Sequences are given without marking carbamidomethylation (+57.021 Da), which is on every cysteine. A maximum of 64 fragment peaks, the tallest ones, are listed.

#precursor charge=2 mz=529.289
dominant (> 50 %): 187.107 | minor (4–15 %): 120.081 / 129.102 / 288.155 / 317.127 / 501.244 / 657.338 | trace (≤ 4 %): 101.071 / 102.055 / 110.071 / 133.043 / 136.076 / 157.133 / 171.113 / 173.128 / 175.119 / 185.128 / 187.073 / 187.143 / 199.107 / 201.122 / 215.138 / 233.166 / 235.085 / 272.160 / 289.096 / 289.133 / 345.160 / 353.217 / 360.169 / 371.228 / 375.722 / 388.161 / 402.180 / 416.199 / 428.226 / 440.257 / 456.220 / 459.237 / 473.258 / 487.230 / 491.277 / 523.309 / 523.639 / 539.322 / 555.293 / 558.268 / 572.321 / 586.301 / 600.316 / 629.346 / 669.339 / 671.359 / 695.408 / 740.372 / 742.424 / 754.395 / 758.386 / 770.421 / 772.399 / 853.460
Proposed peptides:
1. LACGVVGLTPA - 0.99
Modifications: only the fixed ones
Monoisotopic mass: 1056.5638 Da
Explained intensity: 74%
Bonds covered: 8 of 10
Measured neutral mass: 1056.563 Da
Order taken from the database: L1-A2, P10-A11
Peak assignments: immonium C(cam) (133.043); a2 (157.133); GL internal (171.113); b2 (185.128); y2 (187.107); LT-CO internal (187.143); TP internal (199.107); LT internal (215.138); GLT internal (272.160); y3 (288.155); ACG internal (289.096); CGV internal (317.127); b3 (345.160); VGLT internal (371.228); ACGV internal (388.161); b4 (402.180); b5 (501.244); y6-H2O (539.322); a6 (572.321); b6 (600.316); a7 (629.346); b7 (657.338); y8-H2O (695.408); a8 (742.424); b8 (770.421); b9-H2O (853.460)

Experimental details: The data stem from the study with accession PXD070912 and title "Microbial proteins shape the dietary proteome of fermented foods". Sample details: material: tempeh; extract: SDS lysate, S-Trap tryptic peptides. The proteins were cleaved with trypsin. Instrument used: Orbitrap Exploris 480. Fragmentation used: HCD.